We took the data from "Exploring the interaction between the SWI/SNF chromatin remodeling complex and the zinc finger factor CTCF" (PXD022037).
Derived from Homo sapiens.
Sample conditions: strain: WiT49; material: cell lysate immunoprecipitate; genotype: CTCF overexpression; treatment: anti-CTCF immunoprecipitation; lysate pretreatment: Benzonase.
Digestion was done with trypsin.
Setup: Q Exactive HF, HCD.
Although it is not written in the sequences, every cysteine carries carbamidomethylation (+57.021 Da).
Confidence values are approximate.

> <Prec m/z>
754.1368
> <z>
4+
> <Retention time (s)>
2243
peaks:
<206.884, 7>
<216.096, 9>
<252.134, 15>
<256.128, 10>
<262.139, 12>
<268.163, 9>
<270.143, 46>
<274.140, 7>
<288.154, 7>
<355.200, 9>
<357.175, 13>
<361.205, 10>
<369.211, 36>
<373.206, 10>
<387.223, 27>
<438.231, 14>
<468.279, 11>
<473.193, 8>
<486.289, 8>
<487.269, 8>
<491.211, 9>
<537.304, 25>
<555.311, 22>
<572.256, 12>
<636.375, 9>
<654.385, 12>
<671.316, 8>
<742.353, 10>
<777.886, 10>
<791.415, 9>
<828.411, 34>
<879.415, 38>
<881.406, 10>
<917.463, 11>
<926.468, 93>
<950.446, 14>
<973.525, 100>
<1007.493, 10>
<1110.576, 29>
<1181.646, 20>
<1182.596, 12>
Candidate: LSSVVSVTSSSQPVTCNVAHPATNTKVDK (0.90)
Formula: C126H213N37O46S | Explained intensity: 67% | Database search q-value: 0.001 | Residues the ladder does not order: L1-S3, S6-Q12, P13-V14, C16-A19, P21-K26, D28-K29
Labelled peaks:
y9	973.53
y17²⁺	926.47
b3-H2O	270.14
b4-H2O	369.21
y15²⁺	828.41
y10	1110.58
b4	387.22
b6-H2O	555.31
b7-H2O	654.39
y2	262.14
b5-H2O	468.28
y17-H2O²⁺	917.46
internal SSV-H2O	256.13
internal SSVV	373.21
y14²⁺	777.89
y3	361.21
internal SQ	216.10
y9²⁺	487.27
internal PVTCNV	671.32
b5	486.29
internal SSV	274.14
b3	288.15